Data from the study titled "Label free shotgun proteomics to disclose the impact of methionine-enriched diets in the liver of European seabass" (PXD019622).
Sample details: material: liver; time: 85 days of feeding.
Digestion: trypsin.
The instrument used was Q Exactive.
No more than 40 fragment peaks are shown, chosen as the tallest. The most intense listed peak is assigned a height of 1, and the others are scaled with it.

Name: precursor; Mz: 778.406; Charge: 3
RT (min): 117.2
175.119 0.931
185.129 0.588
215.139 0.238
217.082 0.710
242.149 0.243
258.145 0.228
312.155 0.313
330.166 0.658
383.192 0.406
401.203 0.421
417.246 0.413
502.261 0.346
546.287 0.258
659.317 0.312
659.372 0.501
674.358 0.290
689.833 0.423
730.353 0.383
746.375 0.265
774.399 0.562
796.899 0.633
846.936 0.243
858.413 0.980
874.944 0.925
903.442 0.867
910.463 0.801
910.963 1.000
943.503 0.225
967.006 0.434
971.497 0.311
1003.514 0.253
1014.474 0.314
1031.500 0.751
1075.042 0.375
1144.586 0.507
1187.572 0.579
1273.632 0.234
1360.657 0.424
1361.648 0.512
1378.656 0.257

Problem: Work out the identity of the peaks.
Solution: y1 175.119 | y5 674.358 | y8 1003.514 | y8^2 502.261 | y11 1378.656 | y11^2 689.833 | y12^2 746.375 | y13^2 796.899 | y15^2 874.944 | y16^2 910.463 | y17^2 967.006 | y19^2 1075.042 | b2 185.129 | b4 401.203 | y11-H2O 1360.657 | b4-H2O 383.192 | internal TL 215.139 | internal SE 217.082 | internal LAG 242.149 | internal GVT 258.145 | internal ISE-H2O 312.155 | internal ISE 330.166 | y16^2 iso1 910.963

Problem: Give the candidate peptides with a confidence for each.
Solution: AISELAGVTLPYDTLDEVRDR (prob. 0.99)